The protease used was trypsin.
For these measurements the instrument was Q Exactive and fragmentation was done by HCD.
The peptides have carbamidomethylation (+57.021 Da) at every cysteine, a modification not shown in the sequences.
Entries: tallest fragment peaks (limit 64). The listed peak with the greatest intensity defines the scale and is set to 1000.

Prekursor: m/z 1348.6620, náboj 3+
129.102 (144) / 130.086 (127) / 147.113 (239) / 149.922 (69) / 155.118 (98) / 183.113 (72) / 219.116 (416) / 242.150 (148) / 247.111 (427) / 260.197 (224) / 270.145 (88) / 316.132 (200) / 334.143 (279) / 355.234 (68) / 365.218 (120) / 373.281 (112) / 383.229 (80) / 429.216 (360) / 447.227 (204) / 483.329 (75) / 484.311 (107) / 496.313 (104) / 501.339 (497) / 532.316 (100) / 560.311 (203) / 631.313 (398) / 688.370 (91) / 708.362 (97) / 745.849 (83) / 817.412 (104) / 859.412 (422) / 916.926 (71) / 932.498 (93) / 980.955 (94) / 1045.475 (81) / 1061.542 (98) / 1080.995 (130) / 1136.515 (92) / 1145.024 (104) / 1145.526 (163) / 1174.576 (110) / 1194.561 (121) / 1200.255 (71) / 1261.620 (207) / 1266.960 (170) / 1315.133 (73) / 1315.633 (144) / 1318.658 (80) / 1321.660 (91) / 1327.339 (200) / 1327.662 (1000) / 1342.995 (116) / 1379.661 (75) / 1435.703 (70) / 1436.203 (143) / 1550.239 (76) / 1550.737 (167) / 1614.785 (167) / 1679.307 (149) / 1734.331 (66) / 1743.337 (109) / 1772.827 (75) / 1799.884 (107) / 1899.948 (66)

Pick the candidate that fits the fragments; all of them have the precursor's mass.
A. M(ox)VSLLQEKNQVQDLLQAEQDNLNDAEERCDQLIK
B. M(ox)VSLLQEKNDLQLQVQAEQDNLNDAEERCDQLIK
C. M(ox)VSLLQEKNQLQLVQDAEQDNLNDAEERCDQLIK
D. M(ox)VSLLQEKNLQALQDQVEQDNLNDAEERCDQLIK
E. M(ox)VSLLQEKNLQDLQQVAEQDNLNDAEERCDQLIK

Candidate B, M(ox)VSLLQEKNDLQLQVQAEQDNLNDAEERCDQLIK.

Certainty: 99%
Ion assignments: 129.102 y1-H2O | 130.086 y1-NH3 | 147.113 y1 | 183.113 b2-CH4SO | 219.116 a2 | 242.150 int LQ | 247.111 b2 | 260.197 y2 | 270.145 b3-CH4SO | 316.132 b3-H2O | 334.143 b3 | 355.234 int LLQ | 373.281 y3 | 383.229 b4-CH4SO | 429.216 b4-H2O | 447.227 b4 | 483.329 y4-H2O | 484.311 y4-NH3 | 496.313 b5-CH4SO | 501.339 y4 | 532.316 a5 | 560.311 b5 | 631.313 y10++ | 688.370 b6 | 708.362 b12++ | 745.849 y12++ | 817.412 b7 | 859.412 y14++ | 916.926 y15++ | 932.498 y7 | 980.955 y16++ | 1045.475 y17++ | 1061.542 y8 | 1080.995 y18++ | 1136.515 y19-NH3++ | 1145.024 y19++ | 1145.526 y19++ 13C | 1174.576 b10 | 1194.561 y20++ | 1261.620 y10 | 1315.133 y22++ | 1315.633 y22++ 13C | 1342.995 precursor-NH3+++ | 1435.703 y24++ | 1436.203 y24++ 13C | 1550.239 y26++ | 1550.737 y26++ 13C | 1734.331 y29-NH3++